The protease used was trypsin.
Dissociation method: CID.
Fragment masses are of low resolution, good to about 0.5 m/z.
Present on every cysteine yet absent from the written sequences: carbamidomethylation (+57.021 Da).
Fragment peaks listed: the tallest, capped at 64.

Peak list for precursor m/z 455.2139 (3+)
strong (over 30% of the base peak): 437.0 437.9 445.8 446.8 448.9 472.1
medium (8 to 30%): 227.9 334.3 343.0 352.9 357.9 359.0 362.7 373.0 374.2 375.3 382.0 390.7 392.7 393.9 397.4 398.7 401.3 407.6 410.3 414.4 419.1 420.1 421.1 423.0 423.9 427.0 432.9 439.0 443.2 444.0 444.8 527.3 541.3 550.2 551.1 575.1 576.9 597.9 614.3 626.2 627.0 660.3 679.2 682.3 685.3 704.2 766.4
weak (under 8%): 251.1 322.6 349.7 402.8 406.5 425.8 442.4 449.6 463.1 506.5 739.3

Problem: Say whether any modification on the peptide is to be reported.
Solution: No.

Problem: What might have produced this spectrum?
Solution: RAGELSAEEMDR (confidence 99%)

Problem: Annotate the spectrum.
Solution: b8^2+ at 407.6 | y7^2+ at 419.1 | y3 at 421.1 | b9-H2O^2+ at 463.1 | b9^2+ at 472.1 | b5 at 527.3 | y4 at 550.2 | y4 M+1 at 551.1 | b6 at 614.3 | y5 at 679.2 | b7 at 685.3